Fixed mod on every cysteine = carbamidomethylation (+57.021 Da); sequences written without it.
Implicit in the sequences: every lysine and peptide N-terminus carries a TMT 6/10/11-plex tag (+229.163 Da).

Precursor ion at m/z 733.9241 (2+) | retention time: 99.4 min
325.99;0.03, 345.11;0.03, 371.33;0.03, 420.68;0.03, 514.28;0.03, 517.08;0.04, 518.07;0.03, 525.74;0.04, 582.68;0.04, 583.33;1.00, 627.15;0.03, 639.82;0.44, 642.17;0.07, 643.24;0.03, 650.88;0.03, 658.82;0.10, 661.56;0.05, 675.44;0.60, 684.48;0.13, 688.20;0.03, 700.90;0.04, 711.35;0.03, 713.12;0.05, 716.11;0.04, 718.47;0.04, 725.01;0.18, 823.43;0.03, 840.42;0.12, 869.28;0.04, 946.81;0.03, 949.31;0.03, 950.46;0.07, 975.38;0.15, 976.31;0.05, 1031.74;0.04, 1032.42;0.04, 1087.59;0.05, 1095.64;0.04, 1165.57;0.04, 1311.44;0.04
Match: DRPIEPLDLAV
Assignment confidence: 0.99
Modifications: only the fixed ones | Precursor error: -0.5 ppm | Share of listed intensity explained: 64% | Cleavages seen: 6 of 10 | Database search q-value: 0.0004
Annotated peaks: 345.11 b(1) +D, 711.35 b(4) +RPI, 840.42 b(5) +E, 1165.57 b(8) +PLD, 583.33 b(8)++, 639.82 b(9)++ +L, 675.44 b(10)++ +A, 823.43 b(5)-NH3, 1032.42 b(7)-H2O, 725.01 prec-H2O++

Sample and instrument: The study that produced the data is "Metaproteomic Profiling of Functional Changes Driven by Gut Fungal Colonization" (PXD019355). Organism: Mus musculus. Experimental condition: material: jejunal tissue. Enzyme used for proteolysis: trypsin. The peptide ions were fragmented by CID; the mass spectrometer was Orbitrap Fusion Lumos. MS2 resolution: low (0.5 m/z tolerance).